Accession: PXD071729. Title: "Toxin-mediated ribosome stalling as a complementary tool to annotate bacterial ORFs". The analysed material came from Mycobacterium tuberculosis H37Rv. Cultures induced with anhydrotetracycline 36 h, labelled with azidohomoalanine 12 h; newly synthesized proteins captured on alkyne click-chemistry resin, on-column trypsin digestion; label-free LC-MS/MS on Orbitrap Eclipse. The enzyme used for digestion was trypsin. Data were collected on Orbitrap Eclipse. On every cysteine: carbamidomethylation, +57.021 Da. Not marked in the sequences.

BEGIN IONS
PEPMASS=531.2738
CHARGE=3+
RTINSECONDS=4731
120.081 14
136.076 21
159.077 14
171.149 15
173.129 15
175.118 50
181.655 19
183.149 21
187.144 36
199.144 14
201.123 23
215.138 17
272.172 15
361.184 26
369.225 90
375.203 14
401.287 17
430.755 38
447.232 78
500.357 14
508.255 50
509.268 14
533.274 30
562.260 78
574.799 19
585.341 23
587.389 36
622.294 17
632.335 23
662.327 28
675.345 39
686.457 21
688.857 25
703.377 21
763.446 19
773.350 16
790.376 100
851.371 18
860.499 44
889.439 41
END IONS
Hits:
- IGAYQVAVDLDGSQR (confidence 0.99)
Mods: none
Formula: C68H110N20O24
Monoisotopic mass: 1590.8002 Da
Share of listed intensity explained: 41%
Taxon: Mycobacterium tuberculosis
Cleavage: one end was not made by the enzyme
Stretches of unproven order: I1-Q5, G12-Q14
Fragment matches:
m/z 136.076: Imm-Y
m/z 175.118: y1
m/z 447.232: y4
m/z 533.274: b5
m/z 562.260: y5
m/z 632.335: b6
m/z 675.345: y6
m/z 703.377: b7
m/z 773.350: y7-NH3
m/z 790.376: y7
m/z 889.439: y8